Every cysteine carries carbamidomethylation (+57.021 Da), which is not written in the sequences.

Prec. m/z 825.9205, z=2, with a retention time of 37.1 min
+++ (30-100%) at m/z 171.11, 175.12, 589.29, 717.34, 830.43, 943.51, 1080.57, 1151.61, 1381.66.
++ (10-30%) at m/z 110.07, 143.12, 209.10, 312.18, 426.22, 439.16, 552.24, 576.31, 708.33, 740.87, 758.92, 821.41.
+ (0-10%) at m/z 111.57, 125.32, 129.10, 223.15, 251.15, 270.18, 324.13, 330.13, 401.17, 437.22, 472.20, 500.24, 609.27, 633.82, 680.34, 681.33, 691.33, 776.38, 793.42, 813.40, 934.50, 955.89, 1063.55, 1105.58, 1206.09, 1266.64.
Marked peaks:
y1 +R	175.12
y2 +H	312.18
y3 +N	426.22
y4 +Y	589.29
y5 +Q	717.34
y6 +L	830.43
y7 +L	943.51
y8 +H	1080.57
y9 +A	1151.61
y9 2+	576.31
y10 +D	1266.64
y10 2+	633.82
y11 +N(deam)	1381.66
y11 2+	691.33
y12 2+ +V	740.87
y13 2+ +A	776.38
b2 +VA	171.11
b3 +V	270.18
b5 +N(deam)D	500.24
b7 +AH	708.33
b8 +L	821.41
b9 +L	934.50
y6-NH3	813.40
y8-NH3	1063.55
a2	143.12
a7	680.34
a8	793.42
int(AH)	209.10
int(HL-CO)	223.15
int(HL)	251.15
int(DAH)	324.13
int(VN(deam)D)	330.13
int(AVN(deam)D)	401.17
int(DAHL)	437.22
int(N(deam)DAH)	439.16
imm. H	110.07
Suggested sequence: VAVN(deam)DAHLLQYNHR
P(correct): 0.99
Close rivals: -
PTMs: deamidation on N4
Calculated mass: 1649.8274 Da
Intensity explained: 89%
Backbone bonds with an ion: 13 of 13
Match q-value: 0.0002
From protein: Galectin-3 (LGALS3, P17931)
Measured neutral mass: 1649.826 Da

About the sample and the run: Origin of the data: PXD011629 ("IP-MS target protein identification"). Sample conditions: material: SDS-PAGE gel band of immunoprecipitate; treatment: immunoprecipitation with monoclonal antibody; extract: antibody pull-down, in-gel digest. The enzyme used for digestion was trypsin. Tandem mass spectra were obtained by HCD.